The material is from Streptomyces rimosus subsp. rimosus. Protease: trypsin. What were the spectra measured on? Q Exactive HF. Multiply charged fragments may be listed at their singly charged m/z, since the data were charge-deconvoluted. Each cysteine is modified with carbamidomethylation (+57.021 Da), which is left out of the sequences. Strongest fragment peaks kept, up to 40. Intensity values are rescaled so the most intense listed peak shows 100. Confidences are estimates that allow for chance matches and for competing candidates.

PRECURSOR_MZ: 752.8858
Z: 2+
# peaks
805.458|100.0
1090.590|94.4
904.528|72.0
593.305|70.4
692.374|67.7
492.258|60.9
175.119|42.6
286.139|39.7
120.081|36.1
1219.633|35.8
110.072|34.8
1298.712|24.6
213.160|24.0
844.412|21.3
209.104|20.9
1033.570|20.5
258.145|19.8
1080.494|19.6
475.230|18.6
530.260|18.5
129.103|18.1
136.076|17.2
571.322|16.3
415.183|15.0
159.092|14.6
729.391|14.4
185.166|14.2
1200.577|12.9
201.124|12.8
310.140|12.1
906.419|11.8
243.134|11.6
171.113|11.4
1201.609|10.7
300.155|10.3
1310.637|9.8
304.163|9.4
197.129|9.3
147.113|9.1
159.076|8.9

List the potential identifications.
DGLEGEVLVTPGYR 99%

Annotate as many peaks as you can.
175.119 is y1; 492.258 is y4; 593.305 is y5; 692.374 is y6; 805.458 is y7; 904.528 is y8; 1033.570 is y9; 1090.590 is y10; 1219.633 is y11; 286.139 is b3; 415.183 is b4; 475.230 is y4-NH3; 258.145 is a3; 171.113 is int(GL); 185.166 is int(VL-CO); 201.124 is int(VT); 213.160 is int(VL); 243.134 is int(LE); 300.155 is int(GLE); 136.076 is Imm-Y

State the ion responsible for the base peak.
The peak at m/z 805.458 is the ion y7, which here means the last 7 residues (LVTPGYR), charge 1+.

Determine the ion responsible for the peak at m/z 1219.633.
What appears at m/z 1219.633 is y11, namely the last 11 residues (EGEVLVTPGYR), charge 1+.

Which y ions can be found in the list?
y1, y4, y5, y6, y7, y8, y9, y10 and y11.

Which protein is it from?
Sugar phosphatase YidA (yidA, A0ABY3Z1Z1), residues 127 to 140.